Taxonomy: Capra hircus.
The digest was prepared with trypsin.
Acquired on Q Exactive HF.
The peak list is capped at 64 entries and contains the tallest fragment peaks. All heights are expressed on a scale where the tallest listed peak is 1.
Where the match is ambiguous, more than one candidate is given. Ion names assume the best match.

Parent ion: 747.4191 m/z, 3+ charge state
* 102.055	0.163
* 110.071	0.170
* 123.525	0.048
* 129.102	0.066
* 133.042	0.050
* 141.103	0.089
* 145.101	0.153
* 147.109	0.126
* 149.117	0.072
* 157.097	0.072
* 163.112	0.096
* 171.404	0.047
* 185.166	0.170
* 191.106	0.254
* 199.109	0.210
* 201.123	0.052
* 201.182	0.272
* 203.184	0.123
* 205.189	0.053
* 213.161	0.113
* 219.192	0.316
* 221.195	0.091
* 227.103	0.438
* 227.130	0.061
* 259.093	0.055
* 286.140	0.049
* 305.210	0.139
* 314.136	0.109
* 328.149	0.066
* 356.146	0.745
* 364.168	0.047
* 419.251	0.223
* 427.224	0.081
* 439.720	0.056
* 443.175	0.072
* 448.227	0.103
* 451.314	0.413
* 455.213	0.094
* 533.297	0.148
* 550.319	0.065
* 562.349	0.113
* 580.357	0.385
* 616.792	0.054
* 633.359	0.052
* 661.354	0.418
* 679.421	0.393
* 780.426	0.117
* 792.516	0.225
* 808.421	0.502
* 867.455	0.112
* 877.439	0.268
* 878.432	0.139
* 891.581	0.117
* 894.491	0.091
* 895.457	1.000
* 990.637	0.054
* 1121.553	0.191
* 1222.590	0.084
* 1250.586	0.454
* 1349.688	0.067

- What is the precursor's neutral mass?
  The calculation (m/z − 1.00728) × 3 returns 2239.235 Da.

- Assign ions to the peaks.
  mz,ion
451.314,y1 +K(itraq8)
580.357,y2 +E
679.421,y3 +V
792.516,y4 +I
891.581,y5 +V
990.637,y6 +V
419.251,b1 +(itraq8)-N
533.297,b2 +N
661.354,b3 +Q
808.421,b4 +F
895.457,b5 +S
1121.553,b7 +PE
1250.586,b8 +E
1349.688,b9 +V
562.349,y2-H2O
877.439,b5-H2O
878.432,b5-NH3
633.359,a3
780.426,a4
867.455,a5
1222.590,a8
199.109,int(PE-CO)
227.103,int(PE)
259.093,int(EE)
314.136,int(SPE)
356.146,int(PEE)
443.175,int(SPEE)
455.213,int(PEEV)
102.055,Imm-E
305.210,whole tag

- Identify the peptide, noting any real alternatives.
  (itraq8)-NNQFSPEEVVIVEK(itraq8) (prob. 99%)